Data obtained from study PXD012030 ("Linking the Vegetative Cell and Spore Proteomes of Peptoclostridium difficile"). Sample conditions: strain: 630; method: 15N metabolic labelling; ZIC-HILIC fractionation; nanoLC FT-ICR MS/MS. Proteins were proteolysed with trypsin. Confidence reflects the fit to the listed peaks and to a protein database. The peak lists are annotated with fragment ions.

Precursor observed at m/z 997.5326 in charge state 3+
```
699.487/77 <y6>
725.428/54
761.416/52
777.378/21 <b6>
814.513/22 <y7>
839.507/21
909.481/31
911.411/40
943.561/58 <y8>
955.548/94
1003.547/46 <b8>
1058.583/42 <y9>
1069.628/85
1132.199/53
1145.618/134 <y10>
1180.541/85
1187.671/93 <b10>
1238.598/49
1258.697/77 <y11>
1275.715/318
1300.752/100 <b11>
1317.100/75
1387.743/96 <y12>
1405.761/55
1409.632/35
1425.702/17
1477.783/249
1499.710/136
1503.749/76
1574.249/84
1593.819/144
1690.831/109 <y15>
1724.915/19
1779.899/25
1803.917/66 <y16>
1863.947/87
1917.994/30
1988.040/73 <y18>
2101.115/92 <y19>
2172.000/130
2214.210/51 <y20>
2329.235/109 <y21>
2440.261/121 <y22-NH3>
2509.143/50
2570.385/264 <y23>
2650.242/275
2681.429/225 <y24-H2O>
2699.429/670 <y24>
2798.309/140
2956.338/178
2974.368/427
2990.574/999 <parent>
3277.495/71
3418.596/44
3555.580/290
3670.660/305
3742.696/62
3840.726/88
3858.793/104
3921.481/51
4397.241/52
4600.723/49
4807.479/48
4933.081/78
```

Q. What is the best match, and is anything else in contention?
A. YKELQDIIAILGMDELSDEDKLIVAR
Probability: 0.99

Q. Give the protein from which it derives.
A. ATP synthase subunit beta (atpD, Q180W5), residues 371 to 396.

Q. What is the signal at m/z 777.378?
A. Ion: b6. m/z: 777.378. Corresponds to the first 6 residues (YKELQD), charge 1+.

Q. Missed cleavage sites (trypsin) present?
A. 2 found, after K2 and K21.

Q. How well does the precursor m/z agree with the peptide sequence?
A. Calculated m/z 997.5300 implies an error of +2.6 ppm.